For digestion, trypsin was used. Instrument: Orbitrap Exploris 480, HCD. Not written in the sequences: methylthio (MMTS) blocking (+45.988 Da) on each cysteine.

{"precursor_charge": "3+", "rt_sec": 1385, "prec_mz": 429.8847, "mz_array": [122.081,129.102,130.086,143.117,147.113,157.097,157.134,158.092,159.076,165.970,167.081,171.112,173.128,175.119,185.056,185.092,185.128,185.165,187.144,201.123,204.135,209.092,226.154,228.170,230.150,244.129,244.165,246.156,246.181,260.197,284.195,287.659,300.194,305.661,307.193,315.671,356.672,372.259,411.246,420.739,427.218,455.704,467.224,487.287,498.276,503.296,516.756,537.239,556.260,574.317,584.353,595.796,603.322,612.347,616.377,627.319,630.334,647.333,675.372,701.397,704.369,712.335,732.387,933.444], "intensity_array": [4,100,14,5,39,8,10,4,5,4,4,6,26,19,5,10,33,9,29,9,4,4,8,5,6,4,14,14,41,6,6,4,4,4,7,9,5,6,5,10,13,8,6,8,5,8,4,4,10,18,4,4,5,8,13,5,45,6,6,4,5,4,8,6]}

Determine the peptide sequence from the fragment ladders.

Precursor m/z 429.8847, charge 3+, neutral mass 1286.632 Da.

y ladder (C-terminus first), start = water + proton (19.018):
y1 147.113: +128.095 = K
y2 244.165: +97.052 = P
y3 372.259: +128.094 = K
y4 487.287: +115.028 = D
y5 574.317: +87.030 = S
y6 675.372: +101.055 = T
y7 732.387: +57.015 = G
MH+ - last y ion: 555.25 = an unassigned stretch

With a proton (1.007) as the starting point, the b ladder from the N-terminus reads:
b2 185.092: +184.085 = perhaps P + S (order unknown)
b4 427.218: +242.126 = perhaps E + L/I, or K + N (order unknown)
b5 556.260: +129.042 = E

Reading, N- to C-terminus: [184.085][242.126]EGTSDKPK (unresolved stretches are given as masses).

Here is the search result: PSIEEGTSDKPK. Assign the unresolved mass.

Gap 184.085 -> PS (184.085)
Gap 242.126 -> IE (242.127)
Whole peptide: calculated 1286.635 Da, measured 1286.632.

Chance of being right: 0.99
Peak assignments:
  129.10 y1-H2O
  130.09 y1-NH3
  147.11 y1
  157.10 a2
  167.08 b2-H2O
  185.09 b2
  226.15 y2-H2O
  244.17 y2
  287.66 y5^2
  372.26 y3
  427.22 b4
  487.29 y4
  556.26 b5
  574.32 y5
  595.80 y11^2
  675.37 y6
  732.39 y7